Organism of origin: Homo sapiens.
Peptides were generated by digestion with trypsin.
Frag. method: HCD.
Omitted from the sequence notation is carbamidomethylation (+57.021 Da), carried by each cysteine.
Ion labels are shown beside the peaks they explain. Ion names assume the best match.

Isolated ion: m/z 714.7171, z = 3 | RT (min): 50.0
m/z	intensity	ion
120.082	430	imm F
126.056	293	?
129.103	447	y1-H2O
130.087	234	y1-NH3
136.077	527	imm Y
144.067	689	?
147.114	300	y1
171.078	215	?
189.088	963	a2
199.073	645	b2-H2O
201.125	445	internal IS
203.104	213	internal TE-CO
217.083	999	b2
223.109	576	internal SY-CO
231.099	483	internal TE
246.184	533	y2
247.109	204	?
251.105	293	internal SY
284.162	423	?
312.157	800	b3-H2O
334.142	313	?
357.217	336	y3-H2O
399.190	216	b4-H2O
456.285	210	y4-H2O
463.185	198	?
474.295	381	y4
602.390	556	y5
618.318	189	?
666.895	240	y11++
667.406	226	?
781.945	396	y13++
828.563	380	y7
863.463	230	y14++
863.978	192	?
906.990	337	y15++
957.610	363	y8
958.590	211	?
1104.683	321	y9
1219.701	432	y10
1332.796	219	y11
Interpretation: DTISYTELDFELIKVEVK [very high, 99%]
Mods: none; Chemical formula: C98H156N20O33; Monoisotopic mass: 2141.1144 Da; Share of listed intensity explained: 80%; Backbone bonds with an ion: 13 of 17; From protein: Olfactomedin-4 (OLFM4, Q6UX06); Protein positions: 147-164; Taxon: Homo sapiens; Order not fixed by the main ion series: D1-T2, T6-E7, V15-E16